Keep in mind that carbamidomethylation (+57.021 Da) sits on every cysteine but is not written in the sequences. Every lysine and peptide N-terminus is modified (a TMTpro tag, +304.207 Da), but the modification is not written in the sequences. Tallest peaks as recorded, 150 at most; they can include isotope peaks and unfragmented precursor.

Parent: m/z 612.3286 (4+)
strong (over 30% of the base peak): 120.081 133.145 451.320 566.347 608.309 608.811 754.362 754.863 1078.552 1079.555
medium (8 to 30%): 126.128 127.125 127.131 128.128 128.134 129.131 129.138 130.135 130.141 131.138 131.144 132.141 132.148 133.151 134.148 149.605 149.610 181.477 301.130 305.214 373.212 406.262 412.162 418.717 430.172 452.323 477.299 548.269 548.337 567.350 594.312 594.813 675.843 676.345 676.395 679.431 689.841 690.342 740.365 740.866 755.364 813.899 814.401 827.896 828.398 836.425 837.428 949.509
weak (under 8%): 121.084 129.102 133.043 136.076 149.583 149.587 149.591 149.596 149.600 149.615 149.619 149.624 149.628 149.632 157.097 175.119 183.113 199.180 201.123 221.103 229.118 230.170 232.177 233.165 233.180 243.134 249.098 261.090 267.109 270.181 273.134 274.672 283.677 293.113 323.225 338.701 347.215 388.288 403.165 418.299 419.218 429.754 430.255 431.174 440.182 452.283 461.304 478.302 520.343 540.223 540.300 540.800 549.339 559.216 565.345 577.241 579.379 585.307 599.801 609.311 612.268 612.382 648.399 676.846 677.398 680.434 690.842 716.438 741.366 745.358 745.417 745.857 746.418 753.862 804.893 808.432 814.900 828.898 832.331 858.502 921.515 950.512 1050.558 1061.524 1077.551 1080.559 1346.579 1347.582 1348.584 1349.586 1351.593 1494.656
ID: TAAQCLEHYEFLLDK (confidence 99%)
PTMs: only the fixed ones
Calculated monoisotopic mass: 2445.2859 Da
Error: -0.3 ppm
Explained intensity: 78%
Backbone bonds with an ion: 14 of 14
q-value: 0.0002
Assigned peaks:
451.320	y1
566.347	y2
283.677	y2^2
679.431	y3
406.262	b1
477.299	b2
548.337	b3
676.395	b4
836.425	b5
949.509	b6
1078.552	b7
608.309	b8^2
689.841	b9^2
754.362	b10^2
827.896	b11^2
274.672	y2-H2O^2
1061.524	b7-NH3
599.801	b8-NH3^2
745.358	b10-H2O^2
520.343	a3
648.399	a4
808.432	a5
921.515	a6
1050.558	a7
201.123	internal-LD-CO
229.118	internal-LD
243.134	internal-LE
249.098	internal-EH-H2O
267.109	internal-EH
273.134	internal-HY-CO
293.113	internal-YE
301.130	internal-HY
403.165	internal-CLE
412.162	internal-EHY-H2O
430.172	internal-EHY
431.174	internal-AAQC
440.182	internal-YEF
540.223	internal-CLEH
559.216	internal-EHYE
577.241	internal-HYEF
120.081	imm(F)
133.043	imm(C(cam))
136.076	imm(Y)
305.214	cleaved tag
126.128	tag reporter
127.125	tag reporter
127.131	tag reporter
128.128	tag reporter
128.134	tag reporter
129.131	tag reporter
129.138	tag reporter
130.135	tag reporter
130.141	tag reporter
131.138	tag reporter
131.144	tag reporter
132.141	tag reporter
132.148	tag reporter
133.145	tag reporter
133.151	tag reporter
134.148	tag reporter
121.084	imm(F) M+1
452.323	y1 M+1
478.302	b2 M+1
549.339	b3 M+1
567.350	y2 M+1
608.811	b8^2 M+1
609.311	b8^2 M+2
677.398	b4 M+1
680.434	y3 M+1
690.342	b9^2 M+1
690.842	b9^2 M+2
745.857	b10-H2O^2 M+1
754.863	b10^2 M+1
755.364	b10^2 M+2
828.398	b11^2 M+1
828.898	b11^2 M+2
837.428	b5 M+1
950.512	b6 M+1
1079.555	b7 M+1
1080.559	b7 M+2

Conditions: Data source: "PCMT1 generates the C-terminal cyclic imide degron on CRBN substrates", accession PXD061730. The study covers Homo sapiens and Mus musculus. Sample conditions: run type: fraction series; material: hippocampus; tmt channels: wild type and Crbn knockout mice (4 each); fraction: 10. Digestion was done with trypsin. Instrument = Orbitrap Eclipse; fragmentation = HCD.